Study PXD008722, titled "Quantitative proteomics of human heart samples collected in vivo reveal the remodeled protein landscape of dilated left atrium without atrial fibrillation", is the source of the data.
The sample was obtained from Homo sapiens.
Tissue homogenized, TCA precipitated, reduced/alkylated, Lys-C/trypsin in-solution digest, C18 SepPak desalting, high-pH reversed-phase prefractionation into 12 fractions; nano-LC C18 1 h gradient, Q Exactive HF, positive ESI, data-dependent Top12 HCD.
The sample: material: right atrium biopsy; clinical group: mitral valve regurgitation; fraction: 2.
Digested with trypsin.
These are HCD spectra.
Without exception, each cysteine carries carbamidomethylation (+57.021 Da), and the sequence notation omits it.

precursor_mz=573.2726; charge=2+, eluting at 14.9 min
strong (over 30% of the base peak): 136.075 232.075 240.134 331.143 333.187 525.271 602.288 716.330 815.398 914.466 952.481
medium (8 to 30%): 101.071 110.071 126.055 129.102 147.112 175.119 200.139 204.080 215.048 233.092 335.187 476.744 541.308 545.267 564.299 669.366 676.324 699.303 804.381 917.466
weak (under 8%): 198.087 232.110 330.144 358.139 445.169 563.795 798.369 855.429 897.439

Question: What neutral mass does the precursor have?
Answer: It comes to 1144.531 Da, via (m/z − 1.00728) × 2.

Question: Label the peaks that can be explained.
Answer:
  175.119 y1
  333.187 y3
  545.267 y5
  602.288 y6
  716.330 y7
  815.398 y8
  914.466 y9
  232.075 b2
  331.143 b3
  699.303 y7-17
  798.369 y8-17
  897.439 y9-17
  204.080 a2

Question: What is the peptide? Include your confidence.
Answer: ACVVNGPDGTR (near certain, 99%)